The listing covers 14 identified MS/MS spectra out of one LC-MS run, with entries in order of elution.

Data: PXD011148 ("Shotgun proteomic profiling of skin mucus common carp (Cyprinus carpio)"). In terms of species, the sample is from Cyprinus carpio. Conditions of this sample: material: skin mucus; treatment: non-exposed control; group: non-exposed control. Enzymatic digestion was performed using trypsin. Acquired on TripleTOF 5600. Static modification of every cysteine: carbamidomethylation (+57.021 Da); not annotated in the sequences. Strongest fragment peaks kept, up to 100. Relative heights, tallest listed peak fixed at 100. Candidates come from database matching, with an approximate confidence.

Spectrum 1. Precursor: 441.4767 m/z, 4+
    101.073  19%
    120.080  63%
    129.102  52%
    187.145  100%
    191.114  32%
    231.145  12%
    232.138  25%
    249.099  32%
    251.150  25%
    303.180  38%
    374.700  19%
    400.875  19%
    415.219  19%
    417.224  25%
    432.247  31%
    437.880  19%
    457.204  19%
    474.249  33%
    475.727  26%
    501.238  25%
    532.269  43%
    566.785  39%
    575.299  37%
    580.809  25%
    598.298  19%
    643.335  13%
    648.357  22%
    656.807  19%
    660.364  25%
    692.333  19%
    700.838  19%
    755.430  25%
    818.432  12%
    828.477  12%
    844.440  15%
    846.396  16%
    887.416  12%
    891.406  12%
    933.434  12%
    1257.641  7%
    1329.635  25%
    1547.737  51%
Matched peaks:
232.138: y2
303.180: y3
417.224: y4
474.249: y5
575.299: y11 2+
501.238: b5
580.809: b11 2+
566.785: y11-NH3 2+
844.440: y16-H2O 2+
1329.635: b13-NH3
Top candidate: GEKGELGYRGLEGNAGR [strong]

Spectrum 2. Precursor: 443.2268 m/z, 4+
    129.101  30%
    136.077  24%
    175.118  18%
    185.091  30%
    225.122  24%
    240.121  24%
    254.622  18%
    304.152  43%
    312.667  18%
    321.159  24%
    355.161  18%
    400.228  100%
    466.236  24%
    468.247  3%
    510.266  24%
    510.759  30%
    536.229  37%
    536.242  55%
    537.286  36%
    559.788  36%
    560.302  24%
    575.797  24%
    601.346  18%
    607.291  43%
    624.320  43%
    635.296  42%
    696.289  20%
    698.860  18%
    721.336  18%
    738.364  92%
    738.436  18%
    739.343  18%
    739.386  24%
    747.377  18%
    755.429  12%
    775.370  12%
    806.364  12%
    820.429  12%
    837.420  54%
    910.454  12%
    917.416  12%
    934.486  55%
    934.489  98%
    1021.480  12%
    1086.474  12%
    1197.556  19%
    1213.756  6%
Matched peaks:
175.118: y1
400.228: y3
537.286: y4
624.320: y5
312.667: y5 2+
738.364: y6
837.420: y7
934.486: y8
559.788: y10 2+
607.291: y5-NH3
304.152: y5-NH3 2+
721.336: y6-NH3
185.091: internal-PS
Top candidate: WATHGVPSPVNSHPQR [very strong]

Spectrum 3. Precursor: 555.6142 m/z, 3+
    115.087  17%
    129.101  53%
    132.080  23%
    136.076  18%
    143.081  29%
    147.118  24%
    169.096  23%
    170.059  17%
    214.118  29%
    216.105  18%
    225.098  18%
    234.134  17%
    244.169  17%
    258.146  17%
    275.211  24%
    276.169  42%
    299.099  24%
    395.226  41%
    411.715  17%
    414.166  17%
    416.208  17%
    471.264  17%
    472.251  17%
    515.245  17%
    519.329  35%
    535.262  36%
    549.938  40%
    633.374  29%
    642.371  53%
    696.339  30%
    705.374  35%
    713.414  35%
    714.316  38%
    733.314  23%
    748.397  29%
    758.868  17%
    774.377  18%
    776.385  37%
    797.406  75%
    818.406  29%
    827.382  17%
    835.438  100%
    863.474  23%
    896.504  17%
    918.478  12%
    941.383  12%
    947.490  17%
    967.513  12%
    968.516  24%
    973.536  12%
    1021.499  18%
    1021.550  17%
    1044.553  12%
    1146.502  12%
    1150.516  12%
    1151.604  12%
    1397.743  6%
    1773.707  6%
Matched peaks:
275.211: y2
519.329: y4
633.374: y5
748.397: y6
835.438: y7
1021.550: y9
1146.502: b10
129.101: y1-H2O
818.406: y7-NH3
714.316: b6-NH3
549.938: prec-NH3 3+
414.166: internal-SDNP
Top candidate: WEAKESVSDNPFKK [strong]

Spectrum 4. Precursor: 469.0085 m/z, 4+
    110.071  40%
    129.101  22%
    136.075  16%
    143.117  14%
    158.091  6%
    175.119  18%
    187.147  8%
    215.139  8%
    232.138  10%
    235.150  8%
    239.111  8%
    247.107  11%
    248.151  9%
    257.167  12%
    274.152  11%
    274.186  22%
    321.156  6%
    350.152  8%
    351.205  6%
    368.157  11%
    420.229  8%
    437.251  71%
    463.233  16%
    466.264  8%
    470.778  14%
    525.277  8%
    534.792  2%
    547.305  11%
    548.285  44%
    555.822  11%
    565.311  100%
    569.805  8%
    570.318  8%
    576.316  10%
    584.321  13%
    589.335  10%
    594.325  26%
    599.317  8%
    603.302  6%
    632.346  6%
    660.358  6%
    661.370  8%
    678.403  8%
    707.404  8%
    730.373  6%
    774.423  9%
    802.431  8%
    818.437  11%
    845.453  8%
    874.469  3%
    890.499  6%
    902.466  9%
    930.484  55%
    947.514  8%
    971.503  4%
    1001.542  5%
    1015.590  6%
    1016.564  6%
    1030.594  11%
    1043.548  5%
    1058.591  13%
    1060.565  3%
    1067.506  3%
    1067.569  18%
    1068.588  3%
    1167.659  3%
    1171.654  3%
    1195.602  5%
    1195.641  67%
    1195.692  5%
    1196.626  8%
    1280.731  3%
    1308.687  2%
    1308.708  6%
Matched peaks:
175.119: y1
274.186: y2
437.251: y3
565.311: y4
678.403: y5
1067.569: b10
569.805: b11 2+
1195.641: b12
1308.708: b13
158.091: y1-NH3
420.229: y3-NH3
548.285: y4-NH3
661.370: y5-NH3
660.358: y12-H2O 2+
248.151: b2-H2O
525.277: b10-H2O 2+
110.071: H immonium
136.075: Y immonium
Top candidate: HKGGRPLYTGAGLQYVR [strong]

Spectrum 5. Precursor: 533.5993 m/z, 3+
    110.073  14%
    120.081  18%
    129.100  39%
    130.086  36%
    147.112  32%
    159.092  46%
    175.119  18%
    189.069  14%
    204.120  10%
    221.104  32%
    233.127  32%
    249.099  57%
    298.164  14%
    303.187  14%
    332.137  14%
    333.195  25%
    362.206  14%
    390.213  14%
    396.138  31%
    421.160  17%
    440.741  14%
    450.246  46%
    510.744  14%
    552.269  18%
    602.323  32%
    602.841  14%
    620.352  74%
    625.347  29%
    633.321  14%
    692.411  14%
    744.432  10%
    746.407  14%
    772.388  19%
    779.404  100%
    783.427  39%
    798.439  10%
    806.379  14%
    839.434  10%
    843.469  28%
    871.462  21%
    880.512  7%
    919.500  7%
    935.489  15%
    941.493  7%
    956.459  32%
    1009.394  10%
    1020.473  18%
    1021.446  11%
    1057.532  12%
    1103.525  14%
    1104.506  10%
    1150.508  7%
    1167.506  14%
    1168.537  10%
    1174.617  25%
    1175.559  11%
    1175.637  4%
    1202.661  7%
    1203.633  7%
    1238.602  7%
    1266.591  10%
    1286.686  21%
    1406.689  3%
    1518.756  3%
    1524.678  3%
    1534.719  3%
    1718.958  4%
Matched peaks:
147.112: y1
333.195: y2
1203.633: y9
602.323: y9 2+
249.099: b2
396.138: b3
1020.473: b8
1167.506: b9
1266.591: b10
130.086: y1-NH3
1286.686: y10-CH4SO
332.137: b3-CH4SO
956.459: b8-CH4SO
1103.525: b9-CH4SO
1150.508: b9-NH3
221.104: a2
1238.602: a10
110.073: H immonium
120.081: F immonium
159.092: W immonium
Top candidate: (pyro)-QHM(ox)PIREEFVWK [very strong]

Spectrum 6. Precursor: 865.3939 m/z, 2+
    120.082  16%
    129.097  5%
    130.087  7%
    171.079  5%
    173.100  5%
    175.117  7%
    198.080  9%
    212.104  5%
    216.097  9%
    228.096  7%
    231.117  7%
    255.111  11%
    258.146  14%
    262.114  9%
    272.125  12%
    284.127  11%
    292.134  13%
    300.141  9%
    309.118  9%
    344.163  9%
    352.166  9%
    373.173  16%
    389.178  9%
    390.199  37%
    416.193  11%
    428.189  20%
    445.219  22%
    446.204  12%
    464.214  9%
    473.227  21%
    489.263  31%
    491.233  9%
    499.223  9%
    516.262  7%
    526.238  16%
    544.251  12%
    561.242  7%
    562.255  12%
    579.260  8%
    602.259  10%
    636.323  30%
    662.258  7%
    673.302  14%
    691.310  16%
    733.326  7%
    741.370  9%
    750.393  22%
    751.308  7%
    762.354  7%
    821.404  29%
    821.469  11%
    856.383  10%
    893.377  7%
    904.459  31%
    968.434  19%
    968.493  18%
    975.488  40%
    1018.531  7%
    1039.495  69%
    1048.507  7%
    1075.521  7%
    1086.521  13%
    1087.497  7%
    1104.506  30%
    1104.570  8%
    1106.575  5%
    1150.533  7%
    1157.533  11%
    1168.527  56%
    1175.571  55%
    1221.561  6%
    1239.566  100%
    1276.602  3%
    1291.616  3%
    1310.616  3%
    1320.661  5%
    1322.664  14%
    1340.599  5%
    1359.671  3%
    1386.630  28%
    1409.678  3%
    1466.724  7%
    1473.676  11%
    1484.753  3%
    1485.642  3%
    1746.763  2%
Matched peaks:
390.199: y3
489.263: y4
636.323: y5
821.404: y7
968.434: y8
1039.495: y9
1168.527: y10
1239.566: y11
1386.630: y12
1473.676: y13
344.163: b5
491.233: b6
562.255: b7
691.310: b8
762.354: b9
1340.599: b14
130.087: y1-NH3
258.146: y2-H2O
373.173: y3-NH3
904.459: y8-CH4SO
975.488: y9-CH4SO
1150.533: y10-H2O
1175.571: y11-CH4SO
1221.561: y11-H2O
1409.678: y13-CH4SO
544.251: b7-H2O
673.302: b8-H2O
1276.602: b14-CH4SO
856.383: prec-H2O 2+
216.097: internal-AGS
272.125: internal-AEA
120.082: F immonium
Top candidate: AGAGSFAEAM(ox)ANFVNEK [very strong]

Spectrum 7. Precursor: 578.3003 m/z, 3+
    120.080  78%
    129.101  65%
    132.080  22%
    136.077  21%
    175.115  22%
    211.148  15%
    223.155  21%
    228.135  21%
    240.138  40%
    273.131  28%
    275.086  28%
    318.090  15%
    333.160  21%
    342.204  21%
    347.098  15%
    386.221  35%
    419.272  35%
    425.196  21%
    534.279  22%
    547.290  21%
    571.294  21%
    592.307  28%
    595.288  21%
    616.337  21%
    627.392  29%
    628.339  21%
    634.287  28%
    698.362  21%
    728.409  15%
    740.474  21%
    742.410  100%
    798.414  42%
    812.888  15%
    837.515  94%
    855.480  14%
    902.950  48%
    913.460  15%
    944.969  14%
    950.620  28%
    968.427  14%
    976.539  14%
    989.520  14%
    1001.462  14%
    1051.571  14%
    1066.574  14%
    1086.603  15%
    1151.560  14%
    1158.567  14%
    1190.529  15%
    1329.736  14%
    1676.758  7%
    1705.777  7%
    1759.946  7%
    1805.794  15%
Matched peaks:
175.115: y1
386.221: y4
627.392: y6
740.474: y7
837.515: y8
419.272: y8 2+
950.620: y9
120.080: F immonium
Top candidate: DM(ox)CNVFLPIIKPGGR [strong]

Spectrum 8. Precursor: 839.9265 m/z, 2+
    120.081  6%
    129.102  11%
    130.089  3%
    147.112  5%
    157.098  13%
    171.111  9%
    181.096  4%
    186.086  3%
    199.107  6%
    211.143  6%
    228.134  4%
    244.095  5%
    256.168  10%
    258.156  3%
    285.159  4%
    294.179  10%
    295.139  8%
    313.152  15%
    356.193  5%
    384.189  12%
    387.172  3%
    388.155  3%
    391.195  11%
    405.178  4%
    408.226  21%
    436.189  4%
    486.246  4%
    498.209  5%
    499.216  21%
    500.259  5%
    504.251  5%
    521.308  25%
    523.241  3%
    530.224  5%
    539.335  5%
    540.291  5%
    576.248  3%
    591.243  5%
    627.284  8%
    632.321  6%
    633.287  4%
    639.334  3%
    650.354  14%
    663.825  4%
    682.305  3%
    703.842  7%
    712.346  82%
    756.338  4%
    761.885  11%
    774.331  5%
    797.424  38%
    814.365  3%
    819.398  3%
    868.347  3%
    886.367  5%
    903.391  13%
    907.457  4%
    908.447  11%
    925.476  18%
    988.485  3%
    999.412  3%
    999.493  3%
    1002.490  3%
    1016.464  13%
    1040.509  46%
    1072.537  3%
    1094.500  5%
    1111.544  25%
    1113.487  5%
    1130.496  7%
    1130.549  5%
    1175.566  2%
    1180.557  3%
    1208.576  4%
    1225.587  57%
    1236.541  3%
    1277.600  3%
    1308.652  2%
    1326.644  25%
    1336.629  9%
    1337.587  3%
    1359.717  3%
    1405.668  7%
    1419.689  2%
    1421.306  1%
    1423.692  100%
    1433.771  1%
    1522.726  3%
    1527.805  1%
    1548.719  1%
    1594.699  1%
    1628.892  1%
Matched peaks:
147.112: y1
294.179: y2
408.226: y3
521.308: y4
650.354: y5
797.424: y6
925.476: y7
1040.509: y8
1111.544: y9
1225.587: y10
1326.644: y11
663.825: y11 2+
1423.692: y12
712.346: y12 2+
761.885: y13 2+
157.098: b2
256.168: b3
130.089: y1-NH3
391.195: y3-NH3
907.457: y7-H2O
908.447: y7-NH3
1094.500: y9-NH3
1208.576: y10-NH3
1405.668: y12-H2O
703.842: y12-NH3 2+
129.102: a2
186.086: internal-NA
199.107: internal-PT
228.134: internal-IN
244.095: internal-DQ
295.139: internal-PTN-H2O
313.152: internal-PTN
384.189: internal-PTNA
405.178: internal-QFE
499.216: internal-PTNAD
120.081: F immonium
Top candidate: GVVPTNADQFEINFK [very strong]

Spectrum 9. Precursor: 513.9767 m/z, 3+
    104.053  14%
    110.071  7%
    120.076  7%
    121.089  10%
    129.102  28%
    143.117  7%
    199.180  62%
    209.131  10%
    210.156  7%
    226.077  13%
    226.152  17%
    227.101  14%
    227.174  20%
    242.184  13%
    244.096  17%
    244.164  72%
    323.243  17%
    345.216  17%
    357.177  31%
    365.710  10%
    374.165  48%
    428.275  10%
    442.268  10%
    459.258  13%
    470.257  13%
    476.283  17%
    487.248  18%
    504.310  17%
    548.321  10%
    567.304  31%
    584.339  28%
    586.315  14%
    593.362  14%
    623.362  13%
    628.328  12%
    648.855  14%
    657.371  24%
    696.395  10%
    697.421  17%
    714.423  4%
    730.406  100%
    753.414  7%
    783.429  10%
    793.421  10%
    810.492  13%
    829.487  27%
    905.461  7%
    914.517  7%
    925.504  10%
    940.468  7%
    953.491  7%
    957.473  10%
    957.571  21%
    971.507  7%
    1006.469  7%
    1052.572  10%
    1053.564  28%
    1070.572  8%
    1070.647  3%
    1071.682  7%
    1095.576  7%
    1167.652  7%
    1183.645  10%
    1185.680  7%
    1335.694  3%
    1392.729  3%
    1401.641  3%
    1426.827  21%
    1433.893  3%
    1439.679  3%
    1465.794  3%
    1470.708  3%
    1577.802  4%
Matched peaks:
244.164: y2
504.310: y4
730.406: y6
365.710: y6 2+
829.487: y7
957.571: y8
1070.647: y9
1185.680: y10
657.371: y11 2+
1426.827: y12
227.174: b2
470.257: b4
810.492: b7
1183.645: b10
129.102: y1-H2O
226.152: y2-H2O
1167.652: y10-H2O
584.339: y10-H2O 2+
648.855: y11-NH3 2+
199.180: a2
227.101: internal-PE
242.184: internal-IK
357.177: internal-LQD
487.248: internal-PEFI
Top candidate: LLQDIKVPEFIPK [very strong]

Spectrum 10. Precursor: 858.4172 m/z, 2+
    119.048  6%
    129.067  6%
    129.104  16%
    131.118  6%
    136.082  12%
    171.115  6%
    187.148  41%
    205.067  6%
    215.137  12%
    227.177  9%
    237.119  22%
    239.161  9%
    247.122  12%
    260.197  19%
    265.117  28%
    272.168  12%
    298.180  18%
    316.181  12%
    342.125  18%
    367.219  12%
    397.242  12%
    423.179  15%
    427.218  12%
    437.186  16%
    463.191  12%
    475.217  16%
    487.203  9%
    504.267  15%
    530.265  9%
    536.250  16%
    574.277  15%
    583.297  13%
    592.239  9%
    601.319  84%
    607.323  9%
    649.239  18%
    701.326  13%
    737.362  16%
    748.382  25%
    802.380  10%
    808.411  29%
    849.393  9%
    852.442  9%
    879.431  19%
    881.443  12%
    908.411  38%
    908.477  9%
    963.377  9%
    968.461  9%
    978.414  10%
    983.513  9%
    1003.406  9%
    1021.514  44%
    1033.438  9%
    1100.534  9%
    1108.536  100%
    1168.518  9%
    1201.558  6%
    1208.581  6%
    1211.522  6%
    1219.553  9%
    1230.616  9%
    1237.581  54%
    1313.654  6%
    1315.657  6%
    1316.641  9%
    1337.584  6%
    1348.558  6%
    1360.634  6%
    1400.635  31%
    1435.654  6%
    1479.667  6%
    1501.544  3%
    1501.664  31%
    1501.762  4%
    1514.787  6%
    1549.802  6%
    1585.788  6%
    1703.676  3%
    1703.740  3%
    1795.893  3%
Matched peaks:
260.197: y2
504.267: y4
601.319: y5
748.382: y6
908.411: y7
1021.514: y8
1108.536: y9
1237.581: y10
1400.635: y11
1501.664: y12
215.137: b2
316.181: b3
808.411: b7
583.297: y5-H2O
1219.553: y10-H2O
298.180: b3-H2O
187.148: a2
849.393: prec-H2O 2+
265.117: internal-TY
Top candidate: TLTYESLCFPEDIK [very strong]

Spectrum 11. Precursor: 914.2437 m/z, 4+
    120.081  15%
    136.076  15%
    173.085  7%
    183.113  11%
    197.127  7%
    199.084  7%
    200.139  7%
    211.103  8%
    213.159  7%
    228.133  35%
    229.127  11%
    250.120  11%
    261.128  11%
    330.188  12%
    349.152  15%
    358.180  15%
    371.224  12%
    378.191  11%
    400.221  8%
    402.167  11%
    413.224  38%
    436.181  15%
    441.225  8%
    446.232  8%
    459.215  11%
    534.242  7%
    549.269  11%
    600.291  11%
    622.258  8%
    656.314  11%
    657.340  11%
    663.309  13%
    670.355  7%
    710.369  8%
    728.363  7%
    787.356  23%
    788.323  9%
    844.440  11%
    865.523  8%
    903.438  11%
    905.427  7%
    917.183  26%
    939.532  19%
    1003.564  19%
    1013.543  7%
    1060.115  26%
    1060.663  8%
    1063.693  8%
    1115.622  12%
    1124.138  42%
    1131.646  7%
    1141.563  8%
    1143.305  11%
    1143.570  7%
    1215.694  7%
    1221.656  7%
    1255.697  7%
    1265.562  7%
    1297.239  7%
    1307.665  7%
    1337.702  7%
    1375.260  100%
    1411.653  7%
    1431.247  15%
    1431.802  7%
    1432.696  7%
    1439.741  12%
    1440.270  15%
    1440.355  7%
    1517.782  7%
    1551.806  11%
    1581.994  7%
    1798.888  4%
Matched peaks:
413.224: y3
656.314: y5
787.356: y6
1141.563: y9
939.532: y15 2+
1003.564: y16 2+
1060.115: y17 2+
1124.138: y18 2+
1375.260: y22 2+
917.183: y22 3+
228.133: b2
549.269: b5
663.309: b6
905.427: b8
1115.622: y18-NH3 2+
1431.247: y23-NH3 2+
200.139: a2
349.152: internal-SFN
436.181: internal-SSFN
120.081: F immonium
136.076: Y immonium
Top candidate: VQSSFNLEPYEIQIKPLREKLQLLMQDHTR [strong]

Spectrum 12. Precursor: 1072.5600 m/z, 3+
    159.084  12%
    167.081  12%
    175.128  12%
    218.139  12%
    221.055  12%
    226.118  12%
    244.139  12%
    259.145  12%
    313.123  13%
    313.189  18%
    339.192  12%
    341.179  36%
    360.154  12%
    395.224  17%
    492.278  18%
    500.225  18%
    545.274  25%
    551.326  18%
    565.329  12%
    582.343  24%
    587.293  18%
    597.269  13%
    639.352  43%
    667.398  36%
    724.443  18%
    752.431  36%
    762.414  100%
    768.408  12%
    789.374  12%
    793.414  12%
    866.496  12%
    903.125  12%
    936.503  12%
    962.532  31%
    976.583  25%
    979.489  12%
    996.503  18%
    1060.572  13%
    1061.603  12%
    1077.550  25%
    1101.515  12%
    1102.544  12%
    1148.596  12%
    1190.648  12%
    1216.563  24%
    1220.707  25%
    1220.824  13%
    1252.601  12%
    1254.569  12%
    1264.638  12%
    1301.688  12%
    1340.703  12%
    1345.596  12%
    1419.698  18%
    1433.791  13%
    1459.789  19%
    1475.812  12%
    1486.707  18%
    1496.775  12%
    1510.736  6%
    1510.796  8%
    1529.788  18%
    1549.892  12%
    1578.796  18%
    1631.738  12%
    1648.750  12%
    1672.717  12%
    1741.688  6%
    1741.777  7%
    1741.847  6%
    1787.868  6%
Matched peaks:
551.326: y5
762.414: y7
962.532: y9
1077.550: y10
1190.648: y11
1419.698: y13
1648.750: y15
976.583: b10
1220.707: b12
667.398: b13 2+
1631.738: y15-NH3
565.329: b6-NH3
1549.892: b15-H2O
545.274: internal-PNGYL
639.352: internal-PPSLLM
Top candidate: KLPSGVPPSLLMLYADNNDIDSIPNGYLAK [strong]

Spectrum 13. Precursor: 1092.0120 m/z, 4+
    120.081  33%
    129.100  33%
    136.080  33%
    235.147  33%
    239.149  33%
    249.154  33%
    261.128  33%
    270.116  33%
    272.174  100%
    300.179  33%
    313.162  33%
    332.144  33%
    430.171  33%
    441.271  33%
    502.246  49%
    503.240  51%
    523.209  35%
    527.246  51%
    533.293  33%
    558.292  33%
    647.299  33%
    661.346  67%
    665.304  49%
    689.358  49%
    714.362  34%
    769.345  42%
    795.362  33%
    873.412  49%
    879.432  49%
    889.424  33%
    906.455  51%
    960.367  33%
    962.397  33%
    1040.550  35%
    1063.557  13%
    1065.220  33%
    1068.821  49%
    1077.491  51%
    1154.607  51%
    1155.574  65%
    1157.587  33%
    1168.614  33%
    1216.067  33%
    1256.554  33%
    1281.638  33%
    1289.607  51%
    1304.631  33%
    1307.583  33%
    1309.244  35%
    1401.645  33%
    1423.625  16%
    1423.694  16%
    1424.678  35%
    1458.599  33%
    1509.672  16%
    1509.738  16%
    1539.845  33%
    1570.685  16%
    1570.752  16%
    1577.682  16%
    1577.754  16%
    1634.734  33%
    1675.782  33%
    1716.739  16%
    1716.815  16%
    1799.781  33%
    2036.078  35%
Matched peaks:
272.174: y2
533.293: y4
661.346: y5
1256.554: y10
1799.781: y16
1216.067: y21 2+
1289.607: y22 2+
1068.821: y28 3+
502.246: b5
665.304: b6
906.455: b8
1634.734: y15-CH4SO
647.299: b6-H2O
889.424: b8-NH3
120.081: F immonium
136.080: Y immonium
Top candidate: EGMALYLQGVVPTNADQFEINFKTGPSSNDDM(ox)AFQFNPR [strong]

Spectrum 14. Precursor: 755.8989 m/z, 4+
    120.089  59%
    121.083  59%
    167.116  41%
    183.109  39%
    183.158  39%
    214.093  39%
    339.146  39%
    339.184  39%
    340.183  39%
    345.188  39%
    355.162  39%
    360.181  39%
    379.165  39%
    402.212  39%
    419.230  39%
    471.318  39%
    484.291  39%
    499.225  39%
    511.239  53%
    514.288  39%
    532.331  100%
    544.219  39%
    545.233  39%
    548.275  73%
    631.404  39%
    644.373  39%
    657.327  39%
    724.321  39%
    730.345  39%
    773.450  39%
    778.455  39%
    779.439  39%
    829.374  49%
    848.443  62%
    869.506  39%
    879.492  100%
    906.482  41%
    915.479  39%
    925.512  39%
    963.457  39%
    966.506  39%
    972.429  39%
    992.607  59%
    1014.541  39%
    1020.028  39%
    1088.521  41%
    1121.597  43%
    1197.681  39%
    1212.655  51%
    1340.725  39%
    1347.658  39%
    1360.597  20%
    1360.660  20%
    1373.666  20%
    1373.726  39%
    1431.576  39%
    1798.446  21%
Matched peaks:
532.331: y4
631.404: y5
778.455: y6
879.492: y7
992.607: y8
1212.655: y10
906.482: y16 2+
402.212: y3-NH3
419.230: b4-H2O
548.275: b5-H2O
340.183: internal-PLE
Top candidate: EPPLELKDTDATVGDNIGYITFVLFPR [strong]